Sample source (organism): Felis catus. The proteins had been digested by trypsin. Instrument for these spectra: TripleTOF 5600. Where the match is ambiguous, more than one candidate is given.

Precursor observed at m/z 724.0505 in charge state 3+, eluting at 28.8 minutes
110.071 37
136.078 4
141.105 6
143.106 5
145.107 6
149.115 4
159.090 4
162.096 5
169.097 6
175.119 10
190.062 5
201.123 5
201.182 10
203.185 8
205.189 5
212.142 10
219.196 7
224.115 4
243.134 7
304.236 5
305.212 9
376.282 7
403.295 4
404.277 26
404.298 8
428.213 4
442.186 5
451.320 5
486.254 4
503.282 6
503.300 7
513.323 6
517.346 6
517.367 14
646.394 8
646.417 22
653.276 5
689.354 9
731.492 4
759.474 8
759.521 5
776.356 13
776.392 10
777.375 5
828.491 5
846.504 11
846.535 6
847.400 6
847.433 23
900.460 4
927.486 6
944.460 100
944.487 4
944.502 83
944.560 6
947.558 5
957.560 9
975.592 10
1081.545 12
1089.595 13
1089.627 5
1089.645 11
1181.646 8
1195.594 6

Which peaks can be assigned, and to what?
m/z 110.071: Imm-H
m/z 175.119: y1
m/z 305.212: intact tag
m/z 376.282: a1
m/z 404.277: b1
m/z 503.300: y4
m/z 517.367: b2
m/z 646.417: b3
m/z 689.354: y6
m/z 776.392: y7
m/z 846.535: b5
m/z 847.433: y8
m/z 944.487: y9
m/z 957.560: b6-H2O
m/z 1081.545: y10
m/z 1089.595: b7
m/z 1195.594: y11

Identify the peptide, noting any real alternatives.
[iTRAQ8plex]-VLELSENHPASGEQTVR, probability 0.99